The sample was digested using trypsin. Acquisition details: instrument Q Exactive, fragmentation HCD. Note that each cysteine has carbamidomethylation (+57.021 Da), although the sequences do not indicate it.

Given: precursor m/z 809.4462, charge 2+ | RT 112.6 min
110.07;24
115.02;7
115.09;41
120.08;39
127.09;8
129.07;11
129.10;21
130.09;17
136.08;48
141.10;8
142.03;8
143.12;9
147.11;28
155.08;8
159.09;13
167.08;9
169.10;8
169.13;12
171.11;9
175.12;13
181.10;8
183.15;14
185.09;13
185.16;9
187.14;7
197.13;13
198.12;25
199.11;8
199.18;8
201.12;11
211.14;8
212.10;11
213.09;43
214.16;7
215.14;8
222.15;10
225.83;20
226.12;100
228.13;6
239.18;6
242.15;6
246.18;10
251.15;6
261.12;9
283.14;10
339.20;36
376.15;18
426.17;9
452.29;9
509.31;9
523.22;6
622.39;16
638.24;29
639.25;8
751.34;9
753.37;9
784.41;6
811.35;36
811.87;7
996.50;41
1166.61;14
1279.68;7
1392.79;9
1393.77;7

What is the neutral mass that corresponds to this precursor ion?
By the relation M = (m/z − 1.00728) × 2, M is 1616.878 Da.

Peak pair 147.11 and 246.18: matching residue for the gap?
A difference of 99.07 is observed; it matches valine (V), residue mass 99.07.

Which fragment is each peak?
147.11 -> y1; 246.18 -> y2; 784.41 -> y6; 996.50 -> y8; 1166.61 -> y10; 1279.68 -> y11; 1392.79 -> y12; 226.12 -> b2; 339.20 -> b3; 452.29 -> b4; 509.31 -> b5; 622.39 -> b6; 129.10 -> y1-H2O; 130.09 -> y1-NH3; 198.12 -> a2; 143.12 -> int. LG-CO; 171.11 -> int. LG; 183.15 -> int. IP-CO; 185.09 -> int. PD-CO; 211.14 -> int. IP; 213.09 -> int. PD; 214.16 -> int. QL-CO; 242.15 -> int. QL; 376.15 -> int. PDY; 426.17 -> int. DYF; 638.24 -> int. PDYFD; 120.08 -> immonium F; 136.08 -> immonium Y

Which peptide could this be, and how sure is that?
PQLLGIPDYFDIVK (high)

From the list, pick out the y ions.
y1, y2, y6, y8, y10, y11 and y12.

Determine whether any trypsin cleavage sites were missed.
The peptide contains none.

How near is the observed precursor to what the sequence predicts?
Since the calculated m/z is 809.4480, the error works out to -2.2 ppm.

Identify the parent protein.
Histone acetyltransferase p300 (EP300, Q09472), residues 1081 to 1094; number of other genes with the same peptide: 1.